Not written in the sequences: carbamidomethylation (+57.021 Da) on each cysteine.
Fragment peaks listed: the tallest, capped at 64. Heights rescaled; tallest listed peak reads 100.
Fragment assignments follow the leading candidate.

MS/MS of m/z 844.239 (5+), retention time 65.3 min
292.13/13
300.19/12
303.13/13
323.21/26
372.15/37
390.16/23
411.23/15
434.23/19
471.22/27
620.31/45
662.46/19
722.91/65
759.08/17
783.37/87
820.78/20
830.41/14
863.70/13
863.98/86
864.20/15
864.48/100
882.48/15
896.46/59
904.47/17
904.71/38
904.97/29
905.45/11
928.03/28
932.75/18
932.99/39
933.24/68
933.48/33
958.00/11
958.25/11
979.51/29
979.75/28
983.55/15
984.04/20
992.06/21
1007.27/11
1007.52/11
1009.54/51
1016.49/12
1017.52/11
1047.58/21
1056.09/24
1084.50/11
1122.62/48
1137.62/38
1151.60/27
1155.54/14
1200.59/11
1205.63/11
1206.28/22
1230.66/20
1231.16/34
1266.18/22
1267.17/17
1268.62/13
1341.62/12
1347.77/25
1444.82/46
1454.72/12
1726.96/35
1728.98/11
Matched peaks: 434.23 y4, 620.31 y5, 783.37 y6, 896.46 y7, 1009.54 y8, 1122.62 y9, 1347.77 y11, 1444.82 y12, 722.91 y12++, 1726.96 y15, 863.98 y15++, 928.03 y16++, 992.06 y17++, 1056.09 y18++, 1137.62 y19++, 1230.66 y20++, 820.78 y20+++, 1266.18 y21++, 1205.63 y30+++, 303.13 b3, 390.16 b4, 983.55 y17-NH3++, 1047.58 y18-NH3++, 372.15 b4-H2O, 471.22 b5-H2O, 292.13 int(YQ), 300.19 int(SVL), 323.21 int(PPK), 662.46 int(PPKLLI), 864.48 y15++ M+1, 1231.16 y20++ M+1
Proposed sequence: SSQSVLYSSNNKNYLAWYQQKPGQPPKLLIYWASTR via the M+1 peak - 0.85
Modifications: none; Protein's organism: Homo sapiens; Residues whose order the peaks leave open: S1-Q3, V5-L6, Y7-L15, P22-Q24, P26-K27, A33-R36

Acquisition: Sample: Homo sapiens. Conditions of this sample: material: urine; method: MStern blot, Q Exactive, 75 min gradient, DDA. The proteins had been digested by trypsin. How were the ions fragmented? By HCD.